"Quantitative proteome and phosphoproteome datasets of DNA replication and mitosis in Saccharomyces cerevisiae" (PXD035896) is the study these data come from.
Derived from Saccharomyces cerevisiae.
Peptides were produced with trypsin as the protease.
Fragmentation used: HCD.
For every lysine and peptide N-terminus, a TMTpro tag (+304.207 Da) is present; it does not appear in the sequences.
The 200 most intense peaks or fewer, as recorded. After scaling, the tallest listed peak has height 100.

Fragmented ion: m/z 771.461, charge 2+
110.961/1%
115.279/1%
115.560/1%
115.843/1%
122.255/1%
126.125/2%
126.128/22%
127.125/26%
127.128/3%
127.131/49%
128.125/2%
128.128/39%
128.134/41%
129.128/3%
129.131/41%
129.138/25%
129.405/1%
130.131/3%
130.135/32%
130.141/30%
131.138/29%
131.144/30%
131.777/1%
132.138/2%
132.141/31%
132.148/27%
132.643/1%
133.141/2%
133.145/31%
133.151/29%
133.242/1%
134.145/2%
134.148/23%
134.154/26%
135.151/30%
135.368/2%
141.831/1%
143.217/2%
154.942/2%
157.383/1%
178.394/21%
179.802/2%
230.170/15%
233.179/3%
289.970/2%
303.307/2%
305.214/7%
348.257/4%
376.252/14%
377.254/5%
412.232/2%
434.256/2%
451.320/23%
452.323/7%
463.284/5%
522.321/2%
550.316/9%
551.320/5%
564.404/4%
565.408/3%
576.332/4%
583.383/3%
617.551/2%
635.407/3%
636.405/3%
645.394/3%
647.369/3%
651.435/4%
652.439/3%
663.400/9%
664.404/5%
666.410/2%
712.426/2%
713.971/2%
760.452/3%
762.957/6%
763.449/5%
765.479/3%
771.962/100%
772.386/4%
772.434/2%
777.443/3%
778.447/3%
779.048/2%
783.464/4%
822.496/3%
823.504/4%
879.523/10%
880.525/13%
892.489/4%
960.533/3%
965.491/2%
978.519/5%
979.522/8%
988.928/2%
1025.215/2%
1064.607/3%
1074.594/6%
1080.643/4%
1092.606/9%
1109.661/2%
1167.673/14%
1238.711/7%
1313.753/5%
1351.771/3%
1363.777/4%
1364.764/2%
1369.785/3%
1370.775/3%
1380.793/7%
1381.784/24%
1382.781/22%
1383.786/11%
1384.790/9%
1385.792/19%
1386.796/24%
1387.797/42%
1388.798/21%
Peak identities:
| m/z | ion |
|---|---|
| 451.32 | y1 +K |
| 564.40 | y2 +I |
| 651.44 | y3 +S |
| 765.48 | y4 +N |
| 822.50 | y5 +G |
| 879.52 | y6 +G |
| 376.25 | b1 +A |
| 463.28 | b2 +S |
| 550.32 | b3 +S |
| 663.40 | b4 +I |
| 777.44 | b6 +GG |
| 978.52 | b8 +NS |
| 645.39 | b4-18 |
| 348.26 | a1 |
| 522.32 | a3 |
| 635.41 | a4 |
| 305.21 | intact tag |
| 126.13 | reporter ion |
| 126.13 | reporter ion |
| 127.13 | reporter ion |
| 127.13 | reporter ion |
| 127.13 | reporter ion |
| 128.13 | reporter ion |
| 128.13 | reporter ion |
| 128.13 | reporter ion |
| 129.13 | reporter ion |
| 129.13 | reporter ion |
| 129.14 | reporter ion |
| 130.13 | reporter ion |
| 130.14 | reporter ion |
| 130.14 | reporter ion |
| 131.14 | reporter ion |
| 131.14 | reporter ion |
| 132.14 | reporter ion |
| 132.14 | reporter ion |
| 132.15 | reporter ion |
| 133.14 | reporter ion |
| 133.15 | reporter ion |
| 133.15 | reporter ion |
| 134.15 | reporter ion |
| 134.15 | reporter ion |
| 134.15 | reporter ion |
| 135.15 | reporter ion |
| 377.25 | b1+i |
| 452.32 | y1+i |
| 551.32 | b3+i |
| 565.41 | y2+i |
| 652.44 | y3+i |
| 664.40 | b4+i |
ID: ASSIGGNSIK, probability 99%
Formula: C54[13C]14H118N14[15N]4O21
Intensity explained: 59%
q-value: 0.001
Source protein: Fumarate reductase 1 (FRD1, P32614)
Taxon: Saccharomyces cerevisiae